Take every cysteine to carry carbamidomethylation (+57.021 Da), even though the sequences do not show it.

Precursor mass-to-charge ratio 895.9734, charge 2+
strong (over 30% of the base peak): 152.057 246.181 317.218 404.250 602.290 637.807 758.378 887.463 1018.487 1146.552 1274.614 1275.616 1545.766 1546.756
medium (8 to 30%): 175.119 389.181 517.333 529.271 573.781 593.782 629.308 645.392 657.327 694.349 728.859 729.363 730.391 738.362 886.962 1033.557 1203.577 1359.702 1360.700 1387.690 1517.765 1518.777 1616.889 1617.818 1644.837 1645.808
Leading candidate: RGVSEQTPYQGALSAVK
ID confidence: 99%
Formula: C77H127N23O26 | Backbone bonds with an ion: 11 of 16 | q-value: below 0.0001 | Protein: PAN domain protein (SPO0133, Q5LWT4) | Position in protein: 83-99 | Precursor neutral mass: 1789.932 Da | Residues whose order the peaks leave open: R1-E5, P8-Y9
Fragment matches: y2 at 246.18; y3 at 317.22; internal-PYQ at 389.18; y4 at 404.25; y5 at 517.33; b5 at 529.27; b10++ at 573.78; b11-NH3++ at 593.78; b11++ at 602.29; b12++ at 637.81; y7 at 645.39; b6 at 657.33; b13++ at 694.35; b14-H2O++ at 728.86; b14-NH3++ at 729.36; b7 at 758.38; precursor-H2O++ at 886.96; precursor-NH3++ at 887.46; b9 at 1018.49; y10 at 1033.56; b10 at 1146.55; b11 at 1203.58; b12 at 1274.61; b12 isotope at 1275.62; a13 at 1359.70; a13 isotope at 1360.70; b13 at 1387.69; a15 at 1517.77; a15 isotope at 1518.78; b15 at 1545.77; y16-NH3 at 1617.82; b16 at 1644.84

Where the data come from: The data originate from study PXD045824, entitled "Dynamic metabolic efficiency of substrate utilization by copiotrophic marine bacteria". Species in the dataset: Alteromonas macleodii and Ruegeria pomeroyi DSS-3. Experimental condition: strain: DSS-3; material: cells; medium: glucose + acetate. Proteolysis: trypsin. Measurements were performed with Orbitrap Fusion as the instrument.